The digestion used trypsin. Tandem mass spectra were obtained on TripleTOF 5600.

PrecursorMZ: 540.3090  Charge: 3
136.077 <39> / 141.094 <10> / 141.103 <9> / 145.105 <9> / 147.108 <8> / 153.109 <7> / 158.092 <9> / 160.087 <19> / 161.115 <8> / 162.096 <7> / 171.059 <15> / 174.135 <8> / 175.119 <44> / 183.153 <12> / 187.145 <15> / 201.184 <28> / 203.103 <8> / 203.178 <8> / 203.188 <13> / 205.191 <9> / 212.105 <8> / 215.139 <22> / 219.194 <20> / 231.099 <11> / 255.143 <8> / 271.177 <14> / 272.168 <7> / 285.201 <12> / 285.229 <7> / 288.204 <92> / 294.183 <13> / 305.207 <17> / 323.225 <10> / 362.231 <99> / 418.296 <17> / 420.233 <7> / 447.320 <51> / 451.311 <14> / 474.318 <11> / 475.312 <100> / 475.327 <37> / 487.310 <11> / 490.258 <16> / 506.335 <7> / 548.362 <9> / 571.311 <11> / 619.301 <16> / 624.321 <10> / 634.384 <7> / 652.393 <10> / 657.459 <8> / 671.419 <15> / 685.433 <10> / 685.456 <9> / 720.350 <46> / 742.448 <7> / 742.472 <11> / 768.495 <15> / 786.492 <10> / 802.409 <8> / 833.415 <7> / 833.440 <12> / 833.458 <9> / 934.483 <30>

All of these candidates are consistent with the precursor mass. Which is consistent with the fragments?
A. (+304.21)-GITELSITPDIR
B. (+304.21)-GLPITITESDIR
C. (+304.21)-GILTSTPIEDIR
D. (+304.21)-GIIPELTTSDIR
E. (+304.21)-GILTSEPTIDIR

(+304.21)-GLPITITESDIR, choice B. The number of matched b and y ions is 4 for A, 11 for B, 4 for C, 7 for D and 4 for E.

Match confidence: fairly high
Annotated peaks: y1-NH3 (158.092), y1 (175.119), IT-CO internal (187.145), TE-CO internal (203.103), IT internal (215.139), TE internal (231.099), y2-NH3 (271.177), y2 (288.204), b1 (362.231), a2 (447.320), b2 (475.312), y4 (490.258), y5 (619.301), a4 (657.459), b4 (685.456), y6 (720.350), b5-H2O (768.495), b5 (786.492), y7 (833.440), y8 (934.483)